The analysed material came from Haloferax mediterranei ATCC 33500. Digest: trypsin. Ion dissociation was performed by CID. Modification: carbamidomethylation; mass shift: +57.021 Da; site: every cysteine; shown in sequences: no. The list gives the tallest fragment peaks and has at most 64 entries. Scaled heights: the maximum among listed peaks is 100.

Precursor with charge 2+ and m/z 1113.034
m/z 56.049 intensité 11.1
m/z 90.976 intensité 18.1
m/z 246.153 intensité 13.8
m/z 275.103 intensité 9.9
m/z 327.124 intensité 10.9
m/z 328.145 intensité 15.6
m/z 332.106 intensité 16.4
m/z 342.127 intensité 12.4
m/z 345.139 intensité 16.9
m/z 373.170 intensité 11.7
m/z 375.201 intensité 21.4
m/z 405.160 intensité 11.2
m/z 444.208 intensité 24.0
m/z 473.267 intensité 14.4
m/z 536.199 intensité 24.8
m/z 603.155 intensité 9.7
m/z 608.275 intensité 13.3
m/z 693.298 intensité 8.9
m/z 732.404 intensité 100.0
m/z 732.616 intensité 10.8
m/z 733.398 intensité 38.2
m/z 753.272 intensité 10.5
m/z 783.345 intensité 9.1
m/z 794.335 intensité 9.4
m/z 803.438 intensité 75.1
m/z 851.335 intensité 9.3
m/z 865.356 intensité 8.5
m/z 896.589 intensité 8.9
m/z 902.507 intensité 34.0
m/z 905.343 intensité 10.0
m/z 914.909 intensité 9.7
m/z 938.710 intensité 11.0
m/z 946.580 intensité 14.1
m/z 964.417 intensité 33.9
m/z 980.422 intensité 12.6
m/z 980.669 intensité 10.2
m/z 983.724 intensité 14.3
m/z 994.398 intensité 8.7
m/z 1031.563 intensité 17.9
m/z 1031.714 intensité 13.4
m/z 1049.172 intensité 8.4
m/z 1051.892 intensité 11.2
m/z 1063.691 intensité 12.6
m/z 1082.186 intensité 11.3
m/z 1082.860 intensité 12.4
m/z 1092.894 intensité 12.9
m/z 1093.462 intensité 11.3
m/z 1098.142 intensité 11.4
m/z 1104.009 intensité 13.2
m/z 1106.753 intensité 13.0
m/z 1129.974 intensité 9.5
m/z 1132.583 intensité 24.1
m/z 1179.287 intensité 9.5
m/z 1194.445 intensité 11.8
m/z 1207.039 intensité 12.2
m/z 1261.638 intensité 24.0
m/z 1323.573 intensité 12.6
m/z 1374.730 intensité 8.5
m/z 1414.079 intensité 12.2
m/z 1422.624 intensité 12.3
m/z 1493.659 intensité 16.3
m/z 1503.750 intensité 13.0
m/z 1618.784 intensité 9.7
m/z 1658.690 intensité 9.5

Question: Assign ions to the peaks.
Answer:
- 246.153: y2
- 375.201: y3
- 732.404: y6
- 803.438: y7
- 902.507: y8
- 1031.563: y9
- 1132.583: y10
- 1261.638: y11
- 1374.730: y12
- 1503.750: y13
- 1618.784: y14
- 373.170: b4
- 444.208: b5
- 851.335: b8
- 964.417: b9
- 1093.462: b10
- 1323.573: b12
- 1422.624: b13
- 1493.659: b14
- 1104.009: precursor-18^2
- 345.139: int(SDAA)

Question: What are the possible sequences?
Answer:
1) VSDAAYDELETEVAPFLEAR	99%

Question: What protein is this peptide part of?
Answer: Cobyrinic acid ac-diamide synthase (pta, I3R3A5), residues 176 to 195.